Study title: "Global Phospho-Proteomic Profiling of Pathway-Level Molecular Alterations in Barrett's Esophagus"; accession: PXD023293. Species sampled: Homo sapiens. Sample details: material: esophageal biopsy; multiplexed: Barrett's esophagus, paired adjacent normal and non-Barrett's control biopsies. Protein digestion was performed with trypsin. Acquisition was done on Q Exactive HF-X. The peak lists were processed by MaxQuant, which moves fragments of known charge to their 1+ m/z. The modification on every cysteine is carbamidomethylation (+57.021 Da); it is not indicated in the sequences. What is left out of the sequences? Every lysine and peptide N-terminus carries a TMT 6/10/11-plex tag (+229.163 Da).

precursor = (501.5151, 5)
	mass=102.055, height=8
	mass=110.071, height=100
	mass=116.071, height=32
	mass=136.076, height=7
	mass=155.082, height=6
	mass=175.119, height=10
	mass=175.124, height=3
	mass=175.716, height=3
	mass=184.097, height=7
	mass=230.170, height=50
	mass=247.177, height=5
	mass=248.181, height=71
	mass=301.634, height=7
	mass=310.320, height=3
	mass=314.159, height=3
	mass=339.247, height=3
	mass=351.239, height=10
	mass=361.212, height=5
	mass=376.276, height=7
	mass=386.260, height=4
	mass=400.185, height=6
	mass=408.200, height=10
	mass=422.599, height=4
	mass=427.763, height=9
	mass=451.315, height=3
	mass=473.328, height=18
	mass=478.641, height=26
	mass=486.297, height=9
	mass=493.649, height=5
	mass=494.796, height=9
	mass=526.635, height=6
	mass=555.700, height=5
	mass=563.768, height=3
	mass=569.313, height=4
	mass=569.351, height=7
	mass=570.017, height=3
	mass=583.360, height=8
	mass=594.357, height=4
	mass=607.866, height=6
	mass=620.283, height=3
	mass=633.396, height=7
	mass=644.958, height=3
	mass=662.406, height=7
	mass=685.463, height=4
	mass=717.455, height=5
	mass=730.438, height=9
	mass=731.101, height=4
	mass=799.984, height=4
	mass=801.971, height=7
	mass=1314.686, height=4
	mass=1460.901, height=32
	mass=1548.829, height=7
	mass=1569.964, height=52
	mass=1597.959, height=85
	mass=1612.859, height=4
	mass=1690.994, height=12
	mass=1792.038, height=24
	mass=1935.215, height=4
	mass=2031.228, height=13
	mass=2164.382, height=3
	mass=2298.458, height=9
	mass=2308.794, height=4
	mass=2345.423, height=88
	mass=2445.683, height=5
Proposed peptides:
1. KKAEEEAEAKPK 90%
Theoretical neutral mass: 2502.5396 Da | Cleavages seen: 4 of 11 | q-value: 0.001 | Organism: Homo sapiens | Precursor neutral mass: 2502.539 Da
Interpreted peaks: 102.055 imm(E); 230.170 whole tag; 339.247 b3^3+; 376.276 y1; 451.315 y4^2+; 473.328 y2; 801.971 b8^2+; 2031.228 b10